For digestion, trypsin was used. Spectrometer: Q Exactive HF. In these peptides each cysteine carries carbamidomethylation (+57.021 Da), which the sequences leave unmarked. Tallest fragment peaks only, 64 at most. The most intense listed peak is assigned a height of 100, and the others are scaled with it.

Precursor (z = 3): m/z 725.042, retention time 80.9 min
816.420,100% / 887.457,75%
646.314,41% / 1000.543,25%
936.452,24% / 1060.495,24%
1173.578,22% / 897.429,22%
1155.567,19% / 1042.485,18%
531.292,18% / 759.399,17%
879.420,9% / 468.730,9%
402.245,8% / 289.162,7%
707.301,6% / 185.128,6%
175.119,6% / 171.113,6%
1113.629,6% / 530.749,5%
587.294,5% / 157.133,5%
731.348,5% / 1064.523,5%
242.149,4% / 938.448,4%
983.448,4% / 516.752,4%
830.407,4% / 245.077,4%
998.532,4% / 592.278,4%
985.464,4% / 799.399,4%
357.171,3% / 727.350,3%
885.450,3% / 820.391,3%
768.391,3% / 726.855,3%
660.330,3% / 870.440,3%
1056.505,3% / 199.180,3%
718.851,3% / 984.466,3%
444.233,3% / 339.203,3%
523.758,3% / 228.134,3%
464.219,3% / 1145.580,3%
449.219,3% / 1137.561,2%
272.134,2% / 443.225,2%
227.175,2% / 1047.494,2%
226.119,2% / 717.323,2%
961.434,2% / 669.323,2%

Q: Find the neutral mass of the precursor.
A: First m/z − 1.00728, then × 3: 2172.104 Da.

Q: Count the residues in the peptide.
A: Its length is 21 residues.

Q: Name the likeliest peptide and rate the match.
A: VAGGTGPLDEYLIAGIDEINR
ID confidence: 0.99
Next best: -

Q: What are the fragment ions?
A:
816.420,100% y_7 / 887.457,75% y_8
646.314,41% y_5 / 1000.543,25% y_9
936.452,24% n/a / 1060.495,24% b_11
1173.578,22% b_12 / 897.429,22% b_10
1155.567,19% b_12-H2O / 1042.485,18% b_11-H2O
531.292,18% y_4 / 759.399,17% y_6
879.420,9% b_10-H2O / 468.730,9% n/a
402.245,8% y_3 / 289.162,7% y_2
707.301,6% n/a / 185.128,6% internal IA
175.119,6% y_1 / 171.113,6% b_2
1113.629,6% y_10 / 530.749,5% n/a
587.294,5% n/a / 157.133,5% internal IA-CO
731.348,5% n/a / 1064.523,5% n/a
242.149,4% internal IAG / 938.448,4% n/a
983.448,4% n/a / 516.752,4% n/a
830.407,4% n/a / 245.077,4% internal DE
998.532,4% n/a / 592.278,4% n/a
985.464,4% n/a / 799.399,4% y_7-NH3
357.171,3% n/a / 727.350,3% n/a
885.450,3% y_16-H2O^2 / 820.391,3% n/a
768.391,3% b_9 / 726.855,3% n/a
660.330,3% n/a / 870.440,3% y_8-NH3
1056.505,3% n/a / 199.180,3% internal LI-CO
718.851,3% n/a / 984.466,3% n/a
444.233,3% y_8^2 / 339.203,3% n/a
523.758,3% n/a / 228.134,3% b_3
464.219,3% n/a / 1145.580,3% a_12
449.219,3% n/a / 1137.561,2% n/a
272.134,2% y_2-NH3 / 443.225,2% b_6
227.175,2% internal LI / 1047.494,2% n/a
226.119,2% n/a / 717.323,2% n/a
961.434,2% n/a / 669.323,2% n/a

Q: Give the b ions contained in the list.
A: b2, b3, b6, b9, b10, b11 and b12.

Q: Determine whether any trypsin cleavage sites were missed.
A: Zero.